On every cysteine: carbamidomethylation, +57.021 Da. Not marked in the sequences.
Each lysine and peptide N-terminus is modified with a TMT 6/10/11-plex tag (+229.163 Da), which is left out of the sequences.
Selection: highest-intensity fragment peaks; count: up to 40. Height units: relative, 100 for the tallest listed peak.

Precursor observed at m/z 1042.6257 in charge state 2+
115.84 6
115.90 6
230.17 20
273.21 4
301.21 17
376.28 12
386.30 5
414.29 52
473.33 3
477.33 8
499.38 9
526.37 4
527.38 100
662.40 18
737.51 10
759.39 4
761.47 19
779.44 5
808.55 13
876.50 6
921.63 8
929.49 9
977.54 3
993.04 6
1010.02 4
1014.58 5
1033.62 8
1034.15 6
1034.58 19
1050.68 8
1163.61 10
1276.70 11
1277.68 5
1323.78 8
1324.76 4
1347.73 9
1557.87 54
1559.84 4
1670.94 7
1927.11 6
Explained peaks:
m/z 230.17: intact tag
m/z 273.21: a1
m/z 301.21: b1
m/z 376.28: y1
m/z 386.30: a2
m/z 414.29: b2
m/z 477.33: y2
m/z 499.38: a3
m/z 527.38: b3
m/z 662.40: y4
m/z 737.51: b5
m/z 761.47: y5
m/z 779.44: y13^2+
m/z 808.55: b6
m/z 876.50: y6
m/z 921.63: b7
m/z 977.54: y7
m/z 1033.62: precursor-18^2+
m/z 1034.58: y8
m/z 1050.68: b8
m/z 1163.61: y9
m/z 1276.70: y10
m/z 1323.78: b11
m/z 1347.73: y11
m/z 1557.87: y13
m/z 1670.94: y14
Suggested sequence: ALLPLALEGTDVGQTK 99%
Modifications: only the fixed ones
Elemental formula: C88[13C]8H164N20[15N]2O28
Monoisotopic mass: 2083.2295 Da
Precursor mass error: +3.5 ppm
Matched intensity: 86%
Bond coverage: 13 of 15
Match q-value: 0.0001
Source protein: Protein unc-45 homolog A (Unc45a, Q32PZ3)
Taxon: Rattus norvegicus
Observed mass: 2083.237 Da
Order not fixed by the main ion series: P4-L5, G13-Q14

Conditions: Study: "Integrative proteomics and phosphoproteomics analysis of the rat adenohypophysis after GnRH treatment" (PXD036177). The sample was taken from Rattus norvegicus. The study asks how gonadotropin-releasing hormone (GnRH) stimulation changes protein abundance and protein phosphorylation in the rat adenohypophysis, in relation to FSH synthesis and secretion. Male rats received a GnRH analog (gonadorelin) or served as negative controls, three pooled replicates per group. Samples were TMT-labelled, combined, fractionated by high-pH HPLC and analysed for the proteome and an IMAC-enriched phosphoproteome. Conditions of this sample: material: adenohypophysis; multiplexed conditions: negative control and GnRH (gonadorelin) treated. Digestion enzyme: trypsin. Fragmentation by HCD; spectra measured on Q Exactive HF.